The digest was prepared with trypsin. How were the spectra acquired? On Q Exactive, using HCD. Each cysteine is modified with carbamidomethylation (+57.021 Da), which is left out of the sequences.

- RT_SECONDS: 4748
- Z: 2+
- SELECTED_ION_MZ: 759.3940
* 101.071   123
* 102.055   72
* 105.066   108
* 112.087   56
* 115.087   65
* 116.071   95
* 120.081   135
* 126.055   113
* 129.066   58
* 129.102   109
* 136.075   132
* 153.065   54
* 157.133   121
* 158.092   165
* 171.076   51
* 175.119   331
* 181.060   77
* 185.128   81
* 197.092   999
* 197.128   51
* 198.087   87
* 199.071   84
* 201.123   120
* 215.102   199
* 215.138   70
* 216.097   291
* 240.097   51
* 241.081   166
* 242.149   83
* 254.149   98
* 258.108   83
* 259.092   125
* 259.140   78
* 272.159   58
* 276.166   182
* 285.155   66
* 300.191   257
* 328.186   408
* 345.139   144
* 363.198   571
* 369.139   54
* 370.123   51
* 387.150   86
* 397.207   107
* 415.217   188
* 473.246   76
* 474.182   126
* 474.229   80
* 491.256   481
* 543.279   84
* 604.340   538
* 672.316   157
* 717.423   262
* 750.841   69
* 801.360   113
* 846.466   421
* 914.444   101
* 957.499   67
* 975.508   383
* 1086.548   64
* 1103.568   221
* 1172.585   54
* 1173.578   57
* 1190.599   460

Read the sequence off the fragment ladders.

For precursor m/z 759.3940 and charge 2+: neutral mass 1516.773 Da.

y-ion ladder, read starting at the C-terminus, from H2O plus a proton (19.018):
y1 175.119: +156.101 = R
y2 276.166: +101.047 = T
y3 363.198: +87.032 = S
y4 491.256: +128.058 = Q
y5 604.340: +113.084 = L/I
y6 717.423: +113.083 = L/I
y7 846.466: +129.043 = E
y8 975.508: +129.042 = E
y9 1103.568: +128.060 = Q
y10 1190.599: +87.031 = S
Step from the final y ion to the whole peptide (MH+): 327.18 = an unassigned stretch

The b ladder begins at 1.007 (a proton) and is read from the N-terminus:
b2 215.102: +214.095 = a gap that fits D + V (order open)
b3 328.186: +113.084 = L/I
b4 415.217: +87.031 = S
b5 543.279: +128.062 = Q
b6 672.316: +129.037 = E
b7 801.360: +129.044 = E
b8 914.444: +113.084 = L/I

Together the steps give <214.095>LSQEELLQSTR, with each open stretch written as its mass. L = Leu or Ile.

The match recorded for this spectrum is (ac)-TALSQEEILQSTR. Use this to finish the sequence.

(ac)-TA weighs 214.095, for the gap of 214.095.
Its calculated mass is 1516.773 Da, and the precursor gives 1516.773.

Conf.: very strong, 99%
Annotated peaks: imm Q 101.071, imm E 102.055, imm R-17 112.087, a1 116.071, internal AL-28 157.133, y1-17 158.092, y1 175.119, internal AL 185.128, b2-18 197.092, internal SQ-18 198.087, internal LS 201.123, b2 215.102, internal SQ 216.097, internal QE-18 240.097, internal EE-18 241.081, internal LQ 242.149, internal ALS-18 254.149, internal QE 258.108, internal EE 259.092, y2-17 259.140, internal ALS 272.159, y2 276.166, a3 300.191, b3 328.186, internal SQE 345.139, y3 363.198, internal QEE-18 369.139, internal QEE 387.150, b4-18 397.207, b4 415.217, y4-18 473.246, internal SQEE 474.182, y4-17 474.229, y4 491.256, b5 543.279, y5 604.340, b6 672.316, y6 717.423, b7 801.360, y7 846.466, b8 914.444, y8-18 957.499, y8 975.508, y9-17 1086.548, y9 1103.568, y10-18 1172.585, y10-17 1173.578, y10 1190.599